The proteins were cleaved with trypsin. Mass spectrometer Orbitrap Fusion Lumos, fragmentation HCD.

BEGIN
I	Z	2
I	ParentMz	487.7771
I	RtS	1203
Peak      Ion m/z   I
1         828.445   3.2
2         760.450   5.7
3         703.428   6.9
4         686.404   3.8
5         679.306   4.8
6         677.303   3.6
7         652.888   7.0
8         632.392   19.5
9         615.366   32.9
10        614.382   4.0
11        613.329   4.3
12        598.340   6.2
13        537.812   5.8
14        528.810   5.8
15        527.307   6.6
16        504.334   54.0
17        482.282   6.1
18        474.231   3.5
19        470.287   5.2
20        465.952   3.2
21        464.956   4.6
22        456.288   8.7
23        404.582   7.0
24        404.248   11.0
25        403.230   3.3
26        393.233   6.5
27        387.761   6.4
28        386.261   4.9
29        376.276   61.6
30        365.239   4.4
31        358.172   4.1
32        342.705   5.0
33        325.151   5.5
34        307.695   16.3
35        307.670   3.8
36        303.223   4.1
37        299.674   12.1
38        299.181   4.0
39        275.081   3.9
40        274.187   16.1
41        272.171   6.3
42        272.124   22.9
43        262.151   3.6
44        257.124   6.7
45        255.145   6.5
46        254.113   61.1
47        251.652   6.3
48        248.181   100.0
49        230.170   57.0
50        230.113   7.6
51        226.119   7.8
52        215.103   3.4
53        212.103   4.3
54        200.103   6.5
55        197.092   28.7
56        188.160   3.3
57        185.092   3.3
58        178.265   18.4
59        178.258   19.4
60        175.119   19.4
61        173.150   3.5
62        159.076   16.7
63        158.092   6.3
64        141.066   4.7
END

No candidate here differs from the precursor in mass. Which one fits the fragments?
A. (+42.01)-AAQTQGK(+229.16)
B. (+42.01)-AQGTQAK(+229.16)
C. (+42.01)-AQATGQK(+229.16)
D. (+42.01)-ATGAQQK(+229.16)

D; (+42.01)-ATGAQQK(+229.16). Matching the b and y ions to the spectrum gives 2 for A, 1 for B, 2 for C and 7 for D.

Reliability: very strong, 99%
Annotated peaks:
mz,ion
197.092,b(2)-H2O
212.103,int. TGA-H2O
215.103,b(2)
230.113,int. TGA
230.170,intact tag
254.113,b(3)-H2O
257.124,int. GAQ
272.124,b(3)
325.151,b(4)-H2O
358.172,int. TGAQ
376.276,y(1)
504.334,y(2)
614.382,y(3)-H2O
615.366,y(3)-NH3
632.392,y(3)
686.404,y(4)-NH3
703.428,y(4)
760.450,y(5)